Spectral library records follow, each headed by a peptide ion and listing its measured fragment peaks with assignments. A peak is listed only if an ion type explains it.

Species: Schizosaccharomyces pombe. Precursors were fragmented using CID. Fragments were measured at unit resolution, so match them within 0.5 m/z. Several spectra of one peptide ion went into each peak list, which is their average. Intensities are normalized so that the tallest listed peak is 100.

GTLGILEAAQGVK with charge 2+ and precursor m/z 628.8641
1110.50/100 "b12"
815.50/44 "y8"
808.50/32 "b9-H2O"
702.50/24 "y7"
1092.60/21 "b12-H2O"
954.40/19 "b10"
573.30/18 "y6"
1111.70/13 "b12 iso1"
502.40/13 "y5"
424.30/12 "b5-H2O"
537.40/11 "b6-H2O"
826.50/10 "b9"
303.30/10 "y3"
431.30/9 "y4"
555.40/8 "b6"
755.40/8 "b8"
684.30/8 "b7 or y7-H2O"
442.20/8 "b5"
How sure: 0.99

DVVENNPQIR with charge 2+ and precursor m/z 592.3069
485.40/100 "y8(2+)"
513.30/100 "y4"
583.00/90 "precursor-H2O(2+)"
870.30/70 "y7"
741.20/54 "y6"
671.20/38 "b6"
539.10/32 "b5-H2O"
557.30/31 "b5"
1009.40/31 "b9"
627.40/28 "y5"
969.60/18 "y8"
992.30/17 "b9-NH3"
742.20/12 "y6 iso1"
288.30/12 "y2"
314.20/12 "b3"
443.30/11 "b4"
514.40/10 "y4 iso1"
215.10/10 "b2"
187.20/9 "a2"
1010.60/8 "b9 iso1"
How sure: 0.99

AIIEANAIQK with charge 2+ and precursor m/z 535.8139
443.70/100 "y8(2+)"
886.40/79 "y8"
773.40/63 "y7"
644.40/48 "y6"
527.10/42 "precursor-H2O(2+)"
500.30/27 "y9(2+)"
573.30/26 "y5"
924.40/24 "b9"
887.60/20 "y8 iso1"
498.30/17 "b5"
298.30/14 "b3"
774.40/14 "y7 iso1"
459.30/14 "y4"
388.30/12 "y3"
645.30/12 "y6 iso1"
427.20/10 "b4"
779.50/10 "b8-NH3"
683.30/9 "b7"
185.00/9 "b2"
How sure: 0.99

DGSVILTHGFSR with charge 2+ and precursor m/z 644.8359
635.60/100 "precursor-H2O(2+)"
817.40/85 "y7"
704.40/76 "y6"
587.50/67 "y11(2+)"
603.40/50 "y5"
930.50/41 "y8"
466.30/39 "y4"
818.50/30 "y7 iso1"
705.50/23 "y6 iso1"
931.50/19 "y8 iso1"
465.80/16 "y8(2+)"
515.50/15 "y9(2+)"
242.00/13 "b3-H2O"
How sure: 0.99